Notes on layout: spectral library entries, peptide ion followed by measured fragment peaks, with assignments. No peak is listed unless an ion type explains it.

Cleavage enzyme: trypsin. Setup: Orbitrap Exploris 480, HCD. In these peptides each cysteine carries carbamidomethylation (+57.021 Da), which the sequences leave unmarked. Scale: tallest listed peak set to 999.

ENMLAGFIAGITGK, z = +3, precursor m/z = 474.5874
"104.053","89" immonium M
"120.081","833" immonium F
"129.102","198" y1-H2O
"130.086","49" y1-NH3
"143.118","62" internal GI-CO
"147.113","132" y1
"157.133","78" internal LA-CO
"171.112","54" internal GI
"185.128","77" internal LA
"204.134","257" y2
"242.149","82" internal LAG
"244.093","77" b2
"273.666","46" y6++
"305.182","471" y3
"343.198","59" internal AGIT
"357.122","106" b3-H2O
"375.133","76" b3
"418.266","77" y4
"470.205","102" b4-H2O
"541.244","73" b5-H2O
"546.324","999" y6
"598.261","94" b6-H2O
"599.251","91" b6-NH3
"616.273","134" b6
"659.409","168" y7
"746.316","126" b7-NH3
"763.344","138" b7
Probability: 99%

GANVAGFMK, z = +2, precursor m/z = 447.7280
"101.071","608" a2
"104.053","72" immonium M
"120.081","189" immonium F
"129.066","461" b2
"129.102","268" y1-H2O
"130.086","120" y1-NH3
"147.112","409" y1
"186.123","331" internal NV-CO
"214.118","110" internal NV
"243.108","409" b3
"260.143","39" y2-H2O
"276.134","163" internal AGF
"278.152","278" y2
"314.182","120" a4
"325.150","42" b4-NH3
"342.177","80" b4
"375.189","38" y7-NH3++
"425.220","76" y3
"438.723","57" precursor-H2O++
"482.242","432" y4
"553.279","999" y5
"652.347","271" y6
"749.364","196" y7-NH3
"766.391","326" y7
Probability: 99%

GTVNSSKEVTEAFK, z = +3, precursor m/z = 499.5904
"102.055","234" immonium E
"120.081","201" immonium F
"129.102","999" y1-H2O
"131.081","393" a2
"147.112","370" y1
"159.076","319" b2
"240.134","199" b3-H2O
"519.774","239" y9++
"563.294","268" y10++
"595.307","323" y5
"611.805","192" y11-NH3++
"620.315","790" y11++
"669.847","623" y12++
"823.419","235" y7
Probability: 99%